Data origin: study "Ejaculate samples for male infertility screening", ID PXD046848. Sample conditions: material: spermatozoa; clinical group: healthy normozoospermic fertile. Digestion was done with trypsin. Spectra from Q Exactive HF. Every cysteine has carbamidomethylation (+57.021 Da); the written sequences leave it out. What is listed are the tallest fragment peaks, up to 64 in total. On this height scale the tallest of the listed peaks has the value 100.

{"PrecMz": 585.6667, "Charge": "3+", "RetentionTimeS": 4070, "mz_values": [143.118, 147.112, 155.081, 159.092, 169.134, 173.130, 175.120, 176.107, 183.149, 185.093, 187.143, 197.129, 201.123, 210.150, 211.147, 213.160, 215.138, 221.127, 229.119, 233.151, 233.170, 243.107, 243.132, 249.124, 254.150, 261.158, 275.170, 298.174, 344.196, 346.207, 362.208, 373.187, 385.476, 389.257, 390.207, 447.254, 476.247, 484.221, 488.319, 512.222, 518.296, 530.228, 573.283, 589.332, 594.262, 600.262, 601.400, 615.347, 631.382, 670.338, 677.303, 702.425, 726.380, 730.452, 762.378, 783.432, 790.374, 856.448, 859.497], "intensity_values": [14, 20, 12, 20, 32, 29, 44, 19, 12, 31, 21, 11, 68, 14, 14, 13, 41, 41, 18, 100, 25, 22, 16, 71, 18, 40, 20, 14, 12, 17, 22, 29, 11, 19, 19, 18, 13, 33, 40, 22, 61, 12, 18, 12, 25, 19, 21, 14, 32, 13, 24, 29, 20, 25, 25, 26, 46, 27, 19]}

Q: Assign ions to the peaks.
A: 173.130: a2, 175.120: y1, 201.123: b2, 389.257: y3, 488.319: y4, 573.283: b5, 601.400: y5, 670.338: b6, 730.452: y6, 783.432: b7, 859.497: y7

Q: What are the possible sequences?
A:
  SLKDEPLLEELVTLR - 99%

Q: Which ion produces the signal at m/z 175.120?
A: The ion observed at m/z 175.120 is y1. It represents the last residue (R), charge 1+.

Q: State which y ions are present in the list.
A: y1, y3, y4, y5, y6 and y7.